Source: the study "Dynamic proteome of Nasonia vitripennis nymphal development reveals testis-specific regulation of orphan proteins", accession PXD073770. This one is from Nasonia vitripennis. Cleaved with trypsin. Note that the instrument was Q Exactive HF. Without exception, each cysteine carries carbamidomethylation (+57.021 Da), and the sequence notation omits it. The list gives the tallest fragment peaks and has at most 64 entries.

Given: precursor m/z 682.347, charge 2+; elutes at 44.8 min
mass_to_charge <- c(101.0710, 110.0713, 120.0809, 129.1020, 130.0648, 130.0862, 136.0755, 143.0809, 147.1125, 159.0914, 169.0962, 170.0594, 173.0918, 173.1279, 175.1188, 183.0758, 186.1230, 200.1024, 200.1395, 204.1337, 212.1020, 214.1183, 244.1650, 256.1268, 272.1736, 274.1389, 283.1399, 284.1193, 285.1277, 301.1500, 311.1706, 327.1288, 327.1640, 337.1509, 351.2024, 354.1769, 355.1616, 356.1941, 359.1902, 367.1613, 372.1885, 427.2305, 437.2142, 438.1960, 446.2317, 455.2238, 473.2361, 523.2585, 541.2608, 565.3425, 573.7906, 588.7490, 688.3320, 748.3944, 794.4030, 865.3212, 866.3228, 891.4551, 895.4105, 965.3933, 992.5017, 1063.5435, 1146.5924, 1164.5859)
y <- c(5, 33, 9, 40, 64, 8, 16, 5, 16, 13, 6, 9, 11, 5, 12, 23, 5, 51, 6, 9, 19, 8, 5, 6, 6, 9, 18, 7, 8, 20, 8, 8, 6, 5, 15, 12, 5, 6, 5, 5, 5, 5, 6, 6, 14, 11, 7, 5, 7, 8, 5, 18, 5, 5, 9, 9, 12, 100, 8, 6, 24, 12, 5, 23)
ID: AQTATPGGDTIFGK
Estimated confidence: 0.99
Alternative assignments: none close
PTMs: none
Chemical formula: C59H94N16O21
Calculated mass: 1362.6779 Da
Share of listed intensity explained: 61%
Bonds covered: 8 of 13
Precursor neutral mass: 1362.679 Da
Order not fixed by the main ion series: A1-Q2, G7-I11
Peaks accounted for:
- imm(Q), 101.0710
- imm(F), 120.0809
- y1-H2O, 129.1020
- y1-NH3, 130.0862
- y1, 147.1125
- int. TA, 173.0918
- b2-NH3, 183.0758
- y2-H2O, 186.1230
- b2, 200.1024
- y2, 204.1337
- int. PGG, 212.1020
- int. TPG, 256.1268
- int. TAT, 274.1389
- b3-H2O, 283.1399
- b3, 301.1500
- int. PGGD, 327.1288
- int. ATPG, 327.1640
- y3, 351.2024
- b4-H2O, 354.1769
- b4-NH3, 355.1616
- b4, 372.1885
- y9^2, 446.2317
- b5-H2O, 455.2238
- b5, 473.2361
- int. PGGDTI, 541.2608
- y12-H2O^2, 573.7906
- y8, 794.4030
- y9, 891.4551
- y10, 992.5017
- y11, 1063.5435
- y12, 1164.5859